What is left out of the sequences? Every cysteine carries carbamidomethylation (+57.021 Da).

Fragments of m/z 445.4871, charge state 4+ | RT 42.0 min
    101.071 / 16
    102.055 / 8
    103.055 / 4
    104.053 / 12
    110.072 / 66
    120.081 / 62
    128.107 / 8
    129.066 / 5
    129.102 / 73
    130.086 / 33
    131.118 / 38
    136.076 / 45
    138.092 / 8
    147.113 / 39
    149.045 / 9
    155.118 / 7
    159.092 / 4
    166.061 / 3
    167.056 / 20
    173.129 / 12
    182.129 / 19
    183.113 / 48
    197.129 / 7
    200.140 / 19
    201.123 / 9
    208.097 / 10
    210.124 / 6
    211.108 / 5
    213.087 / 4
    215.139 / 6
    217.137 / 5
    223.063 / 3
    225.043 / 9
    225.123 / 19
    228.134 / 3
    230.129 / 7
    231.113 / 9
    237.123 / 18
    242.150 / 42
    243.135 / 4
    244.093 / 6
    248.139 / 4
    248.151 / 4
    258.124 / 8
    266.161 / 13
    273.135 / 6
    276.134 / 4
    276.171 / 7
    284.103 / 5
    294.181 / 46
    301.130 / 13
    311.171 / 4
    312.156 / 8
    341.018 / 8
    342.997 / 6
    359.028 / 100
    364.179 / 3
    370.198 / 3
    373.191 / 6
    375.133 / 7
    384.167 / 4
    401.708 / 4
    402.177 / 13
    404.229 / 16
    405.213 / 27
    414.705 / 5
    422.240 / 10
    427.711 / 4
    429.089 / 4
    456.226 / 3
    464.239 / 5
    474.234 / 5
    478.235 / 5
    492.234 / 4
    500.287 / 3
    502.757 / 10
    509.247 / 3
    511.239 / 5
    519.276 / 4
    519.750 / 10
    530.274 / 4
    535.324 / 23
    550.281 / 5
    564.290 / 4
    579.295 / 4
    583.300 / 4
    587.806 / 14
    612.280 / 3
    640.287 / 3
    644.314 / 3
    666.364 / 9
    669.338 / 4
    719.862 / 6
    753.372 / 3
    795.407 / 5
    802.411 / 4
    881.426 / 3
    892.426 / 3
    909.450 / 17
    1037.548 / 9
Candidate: LQVTYHKNEMLQFK
Confidence: high, 99%
Alternatives: none in contention
Mods: none
Molecular formula: C81H127N21O22S
Mass error: +0.4 ppm
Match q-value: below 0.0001
Protein match: Sucrase-isomaltase, intestinal (Mgam, A0A571BF69)
Taxon: Mus musculus
Measured neutral mass: 1777.919 Da
Residues whose order the peaks leave open: L1-Q2
Explained peaks: Q immonium 101.071, E immonium 102.055, M immonium 104.053, H immonium 110.072, F immonium 120.081, y(1)-H2O 129.102, y(1)-NH3 130.086, Y immonium 136.076, y(1) 147.113, b(2)-NH3 225.123, b(2) 242.150, y(2)-H2O 276.171, y(2) 294.181, int. MLQ 373.191, int. NEM 375.133, int. TYH-H2O 384.167, int. TYH 402.177, y(3)-H2O 404.229, y(3)-NH3 405.213, y(3) 422.240, int. HKNE 509.247, y(8)^2 519.276, int. TYHK 530.274, y(4) 535.324, y(9)-NH3^2 579.295, y(9)^2 587.806, y(5) 666.364, y(10)^2 669.338, y(11)^2 719.862, y(6) 795.407, y(7)-NH3 892.426, y(7) 909.450, y(8) 1037.548

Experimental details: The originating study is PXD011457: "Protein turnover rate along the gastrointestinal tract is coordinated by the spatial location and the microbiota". This one is from Mus musculus. Experimental condition: fraction: SAX fraction pH 3. Proteolysis was carried out with trypsin. Fragmentation was carried out by HCD.